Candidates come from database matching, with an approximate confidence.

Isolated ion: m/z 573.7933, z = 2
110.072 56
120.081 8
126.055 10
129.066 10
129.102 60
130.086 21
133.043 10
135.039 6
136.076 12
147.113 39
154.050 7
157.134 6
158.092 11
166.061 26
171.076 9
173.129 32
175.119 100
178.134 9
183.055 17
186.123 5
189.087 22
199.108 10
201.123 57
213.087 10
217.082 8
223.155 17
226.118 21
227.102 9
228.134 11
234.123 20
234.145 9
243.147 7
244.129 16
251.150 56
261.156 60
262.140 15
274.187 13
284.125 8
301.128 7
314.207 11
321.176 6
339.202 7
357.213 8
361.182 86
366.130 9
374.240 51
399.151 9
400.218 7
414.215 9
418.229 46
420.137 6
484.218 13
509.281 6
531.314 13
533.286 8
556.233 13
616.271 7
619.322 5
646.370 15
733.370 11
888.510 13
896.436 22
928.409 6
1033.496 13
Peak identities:
* 110.072 = immonium H
* 129.102 = y1-H2O
* 130.086 = y1-NH3
* 136.076 = immonium Y
* 147.113 = y1
* 223.155 = a2
* 234.145 = y2
* 251.150 = b2
* 321.176 = y3
* 366.130 = internal YSD
* 400.218 = y4-H2O
* 414.215 = b3
* 418.229 = y4
* 531.314 = y5
* 616.271 = b5
* 733.370 = y7
* 896.436 = y8
* 1033.496 = y9
Rank 1: LHYSDLPSSK [0.99]
PTMs: none
Chemical formula: C51H79N13O17
Calculated monoisotopic mass: 1145.5717 Da
Precursor error: +0.3 ppm
Share of listed intensity explained: 34%
Backbone bonds with an ion: 8 of 9
Protein: Uncharacterized protein LOC118274605 (LOC118274605, A0A9R0EP52)
Location: 1147-1156
Observed mass: 1145.572 Da
Residues whose order the peaks leave open: S4-D5

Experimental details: The study covers Spodoptera frugiperda and Trichoplusia ni. Proteins were subjected to digestion with trypsin. Multiply charged fragments may be listed at their singly charged m/z, since the data were charge-deconvoluted.